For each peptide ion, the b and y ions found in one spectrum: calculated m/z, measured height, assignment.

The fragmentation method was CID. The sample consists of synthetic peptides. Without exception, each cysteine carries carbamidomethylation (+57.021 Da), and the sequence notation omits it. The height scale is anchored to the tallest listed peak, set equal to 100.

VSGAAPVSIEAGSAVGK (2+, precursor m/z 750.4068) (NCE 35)
- 303.203/1 [y3]
- 315.166/2 [b4]
- 359.690/1 [y8++]
- 374.240/1 [y4]
- 386.203/17 [b5]
- 461.272/2 [y5]
- 483.256/2 [b6]
- 518.293/4 [y6]
- 557.809/16 [y12++]
- 582.325/6 [b7]
- 589.330/5 [y7]
- 593.327/9 [y13++]
- 657.357/6 [y15++]
- 669.357/2 [b8]
- 700.873/6 [y16++]
- 718.373/14 [y8]
- 782.441/3 [b9]
- 831.457/5 [y9]
- 911.483/3 [b10]
- 918.489/15 [y10]
- 982.520/3 [b11]
- 1017.557/3 [y11]
- 1039.542/1 [b12]
- 1114.610/100 [y12]
- 1185.647/11 [y13]
- 1197.611/1 [b14]
- 1296.679/9 [b15]
- 1313.706/2 [y15]
- 1353.701/1 [b16]

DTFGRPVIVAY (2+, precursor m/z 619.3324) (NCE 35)
- 182.081/3 [y1]
- 253.118/12 [y2]
- 352.187/6 [y3]
- 443.743/2 [b8++]
- 465.271/2 [y4]
- 493.277/29 [b9++]
- 511.295/3 [y9++]
- 528.795/100 [b10++]
- 577.273/4 [b5]
- 661.392/3 [y6]
- 773.394/3 [b7]
- 874.515/2 [y8]
- 886.478/17 [b8]
- 985.547/27 [b9]
- 1056.584/10 [b10]

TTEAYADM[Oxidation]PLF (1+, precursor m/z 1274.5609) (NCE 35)
- 376.223/3 [y3]
- 523.258/15 [y4]
- 566.246/2 [b5]
- 637.283/3 [b6]
- 638.285/5 [y5]
- 709.323/12 [y6]
- 752.310/10 [b7]
- 872.386/30 [y7]
- 899.345/73 [b8]
- 943.423/13 [y8]
- 996.398/3 [b9]
- 1072.466/9 [y9]
- 1109.482/100 [b10]
- 1173.513/1 [y10]

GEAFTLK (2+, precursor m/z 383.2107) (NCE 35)
- 147.113/2 [y1]
- 187.071/39 [b2]
- 258.108/7 [b3]
- 260.197/1 [y2]
- 290.179/1 [y5++]
- 354.700/2 [y6++]
- 361.245/5 [y3]
- 405.177/2 [b4]
- 508.313/16 [y4]
- 579.350/100 [y5]
- 619.309/2 [b6]

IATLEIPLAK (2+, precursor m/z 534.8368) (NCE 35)
- 185.128/19 [b2]
- 218.150/2 [y2]
- 286.176/18 [b3]
- 331.234/2 [y3]
- 335.710/1 [y6++]
- 392.252/3 [y7++]
- 399.260/12 [b4]
- 428.287/46 [y4]
- 442.776/71 [y8++]
- 478.295/6 [y9++]
- 528.303/7 [b5]
- 541.371/29 [y5]
- 641.387/30 [b6]
- 670.413/100 [y6]
- 738.440/2 [b7]
- 783.497/35 [y7]
- 851.524/4 [b8]
- 884.545/95 [y8]
- 922.561/10 [b9]
- 955.582/10 [y9]

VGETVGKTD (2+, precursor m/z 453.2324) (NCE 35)
- 134.045/4 [y1]
- 157.097/15 [b2]
- 235.092/28 [y2]
- 286.140/24 [b3]
- 336.190/11 [b7++]
- 363.187/9 [y3]
- 375.187/17 [y7++]
- 387.187/41 [b4]
- 403.698/6 [y8++]
- 420.209/100 [y4]
- 486.256/44 [b5]
- 519.277/44 [y5]
- 543.277/2 [b6]
- 620.325/46 [y6]
- 671.372/28 [b7]
- 749.368/17 [y7]
- 772.420/15 [b8]
- 806.389/17 [y8]

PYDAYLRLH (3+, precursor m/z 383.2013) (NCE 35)
- 156.077/24 [y1]
- 213.135/1 [y3++]
- 261.123/10 [b2]
- 269.161/12 [y2]
- 351.208/19 [y5++]
- 376.150/10 [b3]
- 386.727/13 [y6++]
- 425.262/27 [y3]
- 440.222/38 [b7++]
- 444.240/70 [y7++]
- 447.187/11 [b4]
- 496.764/17 [b8++]
- 525.772/100 [y8++]
- 538.346/43 [y4]
- 610.251/6 [b5]
- 701.409/16 [y5]
- 772.446/11 [y6]
- 879.436/2 [b7]
- 887.473/2 [y7]

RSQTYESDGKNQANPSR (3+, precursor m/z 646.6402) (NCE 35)
- 244.140/3 [b2]
- 262.151/3 [y2]
- 318.659/1 [b5++]
- 359.204/100 [y3]
- 372.199/8 [b3]
- 383.180/1 [b6++]
- 426.696/1 [b7++]
- 457.744/9 [y8++]
- 473.247/18 [y4]
- 484.209/3 [b8++]
- 486.254/41 [y9++]
- 512.720/2 [b9++]
- 544.284/10 [y5]
- 576.768/4 [b10++]
- 587.284/21 [y11++]
- 633.789/16 [b11++]
- 636.310/29 [b5]
- 672.342/74 [y6]
- 697.818/4 [b12++]
- 733.337/5 [y13++]
- 765.353/54 [b6]
- 783.861/2 [y14++]
- 786.385/4 [y7]
- 790.358/63 [b14++]
- 838.885/3 [b15++]
- 847.890/2 [y15++]
- 852.385/16 [b7]
- 882.401/4 [b16++]
- 891.406/2 [y16++]
- 914.480/3 [y8]
- 967.412/51 [b8]
- 971.502/5 [y9]
- 1024.433/13 [b9]
- 1086.529/2 [y10]
- 1152.528/1 [b10]
- 1173.561/3 [y11]
- 1266.571/5 [b11]

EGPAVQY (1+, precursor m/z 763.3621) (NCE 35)
- 310.140/35 [y2]
- 355.161/5 [b4]
- 409.208/20 [y3]
- 454.230/100 [b5]
- 577.298/49 [y5]
- 582.288/80 [b6]

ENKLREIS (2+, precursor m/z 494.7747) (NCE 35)
- 373.232/17 [y6++]
- 430.253/100 [y7++]
- 442.253/33 [b7++]
- 485.272/50 [b4]
- 504.278/17 [y4]
- 617.362/33 [y5]

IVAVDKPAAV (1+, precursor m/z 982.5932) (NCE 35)
- 284.197/7 [b3]
- 357.213/9 [y4]
- 383.265/15 [b4]
- 485.308/26 [y5]
- 498.292/53 [b5]
- 600.335/31 [y6]
- 626.387/67 [b6]
- 699.404/15 [y7]
- 723.440/10 [b7]
- 770.441/24 [y8]
- 794.477/14 [b8]
- 865.514/100 [b9]
- 869.509/8 [y9]